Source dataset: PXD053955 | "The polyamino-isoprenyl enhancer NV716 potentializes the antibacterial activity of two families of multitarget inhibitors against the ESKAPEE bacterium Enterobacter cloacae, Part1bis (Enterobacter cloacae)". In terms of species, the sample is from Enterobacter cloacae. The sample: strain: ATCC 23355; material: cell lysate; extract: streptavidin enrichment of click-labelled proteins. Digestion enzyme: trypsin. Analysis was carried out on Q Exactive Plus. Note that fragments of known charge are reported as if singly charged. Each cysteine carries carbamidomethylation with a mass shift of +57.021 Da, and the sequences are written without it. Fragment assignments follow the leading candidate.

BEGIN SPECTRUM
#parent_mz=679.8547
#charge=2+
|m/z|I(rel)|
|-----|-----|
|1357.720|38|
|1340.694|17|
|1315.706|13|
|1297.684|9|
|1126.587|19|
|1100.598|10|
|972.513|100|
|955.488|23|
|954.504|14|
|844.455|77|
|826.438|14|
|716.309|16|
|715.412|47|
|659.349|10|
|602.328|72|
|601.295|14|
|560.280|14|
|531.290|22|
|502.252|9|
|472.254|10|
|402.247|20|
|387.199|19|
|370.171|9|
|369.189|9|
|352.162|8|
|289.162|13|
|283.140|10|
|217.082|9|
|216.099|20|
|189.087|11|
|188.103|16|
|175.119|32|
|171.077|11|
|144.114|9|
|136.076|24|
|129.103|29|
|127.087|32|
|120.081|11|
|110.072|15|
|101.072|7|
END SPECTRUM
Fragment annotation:
101.072 imm. Q
175.119 y1
188.103 a2
216.099 b2
289.162 y2
369.189 b3-H2O
370.171 b3-NH3
387.199 b3
402.247 y3
531.290 y4
602.328 y5
715.412 y6
826.438 y7-H2O
844.455 y7
954.504 y8-H2O
955.488 y8-NH3
972.513 y8
1126.587 y9-NH3
Call: NTK[Carbamyl]QEIAEINR
Probability correct: 90%
Lower-ranked matches: none close
Mods: carbamylation on K3
Formula: C55H95N19O21
Monoisotopic mass: 1357.6950 Da
Precursor error: -0.1 ppm
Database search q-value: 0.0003
Measured neutral mass: 1357.695 Da